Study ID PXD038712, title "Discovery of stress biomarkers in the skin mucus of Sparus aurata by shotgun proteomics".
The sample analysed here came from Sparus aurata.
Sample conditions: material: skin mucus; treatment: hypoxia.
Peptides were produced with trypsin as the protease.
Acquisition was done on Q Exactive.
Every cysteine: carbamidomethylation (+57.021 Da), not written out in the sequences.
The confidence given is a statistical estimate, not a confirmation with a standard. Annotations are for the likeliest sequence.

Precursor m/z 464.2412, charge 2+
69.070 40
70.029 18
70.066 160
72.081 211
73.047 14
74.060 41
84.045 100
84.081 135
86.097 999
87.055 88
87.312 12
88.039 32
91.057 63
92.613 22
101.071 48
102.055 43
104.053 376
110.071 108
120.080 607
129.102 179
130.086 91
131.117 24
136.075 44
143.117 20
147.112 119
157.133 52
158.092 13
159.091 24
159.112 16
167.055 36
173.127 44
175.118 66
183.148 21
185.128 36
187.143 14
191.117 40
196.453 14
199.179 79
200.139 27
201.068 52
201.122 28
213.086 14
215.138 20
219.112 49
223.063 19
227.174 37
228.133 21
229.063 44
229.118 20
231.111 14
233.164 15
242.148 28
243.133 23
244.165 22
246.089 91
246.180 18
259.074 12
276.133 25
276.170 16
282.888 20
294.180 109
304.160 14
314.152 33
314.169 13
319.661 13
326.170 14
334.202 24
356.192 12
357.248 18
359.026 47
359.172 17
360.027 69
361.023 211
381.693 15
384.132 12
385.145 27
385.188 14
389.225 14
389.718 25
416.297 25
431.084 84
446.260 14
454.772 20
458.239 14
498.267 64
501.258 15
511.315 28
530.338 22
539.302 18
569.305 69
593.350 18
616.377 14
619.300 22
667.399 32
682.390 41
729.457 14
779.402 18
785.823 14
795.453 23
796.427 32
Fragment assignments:
84.081  imm K-NH3
86.097  imm L/I
87.055  imm N
104.053  imm M
120.080  imm F
129.102  y1-H2O
130.086  y1-NH3
147.112  y1
157.133  int LA-CO
185.128  int LA
200.139  int NL-CO
228.133  int NL
229.063  b2-NH3
242.148  int LAG
246.089  b2
276.133  int AGF
276.170  y2-H2O
294.180  y2
356.192  int NLAG
359.172  b3
498.267  y4
569.305  y5
682.390  y6
779.402  y7-NH3
796.427  y7
Putative peptide: MNLAGFFK [0.99]
Modifications: none
Molecular formula: C44H66N10O10S
Intensity explained: 55%
Source protein: Si:ch211-210b2.2 (LOC115569421, A0A671THX7)
Neutral mass: 926.468 Da
Residues whose order the peaks leave open: G5-F6